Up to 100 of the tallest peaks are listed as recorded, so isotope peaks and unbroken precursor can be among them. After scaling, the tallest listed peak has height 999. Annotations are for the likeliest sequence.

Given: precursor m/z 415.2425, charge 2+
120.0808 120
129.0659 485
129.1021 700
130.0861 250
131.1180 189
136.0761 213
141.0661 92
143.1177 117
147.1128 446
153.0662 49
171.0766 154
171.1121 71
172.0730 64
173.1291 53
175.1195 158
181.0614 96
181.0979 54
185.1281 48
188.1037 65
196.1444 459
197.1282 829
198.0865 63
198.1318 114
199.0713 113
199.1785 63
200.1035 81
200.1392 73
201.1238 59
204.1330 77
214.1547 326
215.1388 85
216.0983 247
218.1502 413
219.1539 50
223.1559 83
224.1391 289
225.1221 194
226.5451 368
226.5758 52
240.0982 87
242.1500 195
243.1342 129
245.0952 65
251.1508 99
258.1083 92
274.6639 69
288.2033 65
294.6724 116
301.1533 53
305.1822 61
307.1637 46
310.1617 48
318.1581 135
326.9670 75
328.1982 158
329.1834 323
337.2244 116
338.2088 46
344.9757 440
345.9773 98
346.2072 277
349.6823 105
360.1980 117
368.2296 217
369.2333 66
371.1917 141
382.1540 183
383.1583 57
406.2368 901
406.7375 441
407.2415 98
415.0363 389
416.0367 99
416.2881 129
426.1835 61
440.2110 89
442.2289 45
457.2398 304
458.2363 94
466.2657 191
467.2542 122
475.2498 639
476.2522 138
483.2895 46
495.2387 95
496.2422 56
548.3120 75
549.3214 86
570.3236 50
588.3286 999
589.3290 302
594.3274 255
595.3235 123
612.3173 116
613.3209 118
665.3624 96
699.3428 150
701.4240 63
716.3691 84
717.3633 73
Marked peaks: {"129.1021": "y1-H2O", "130.0861": "y1-NH3", "147.1128": "y1", "200.1035": "internal QA", "200.1392": "y2-H2O", "201.1238": "y2-NH3", "214.1547": "a2", "215.1388": "internal LE-CO", "218.1502": "y2", "219.1539": "y2 M+1", "224.1391": "b2-H2O", "225.1221": "b2-NH3", "240.0982": "internal EQ-H2O", "242.1500": "b2", "243.1342": "internal LE", "258.1083": "internal EQ", "294.6724": "y5 2+", "328.1982": "y3-H2O", "329.1834": "y3-NH3", "337.2244": "b3-H2O", "338.2088": "b3-NH3", "346.2072": "y3", "371.1917": "internal LEQ", "406.2368": "p-H2O 2+", "406.7375": "p-H2O 2+ M+1", "407.2415": "p-H2O 2+ M+2", "442.2289": "internal LEQA", "457.2398": "y4-H2O", "466.2657": "b4-H2O", "467.2542": "b4-NH3", "475.2498": "y4", "476.2522": "y4 M+1", "570.3236": "y5-H2O", "588.3286": "y5", "589.3290": "y5 M+1", "594.3274": "b5-H2O", "665.3624": "b6-H2O", "701.4240": "y6"}
Leading candidate: QLLEQAK
Confidence: confident, 99%
Molecular formula: C36H64N10O12
Calculated monoisotopic mass: 828.4705 Da
Explained intensity: 53%
Protein match: Phosphoglycerate kinase (pgk, H9UA74)

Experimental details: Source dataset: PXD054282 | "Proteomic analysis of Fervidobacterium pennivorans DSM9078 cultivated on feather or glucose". Origin (species): Fervidobacterium pennivorans DSM 9078. Experimental condition: strain: DSM 9078; genome: CP003260. Cleaved with trypsin. MS instrument: Orbitrap Exploris 480.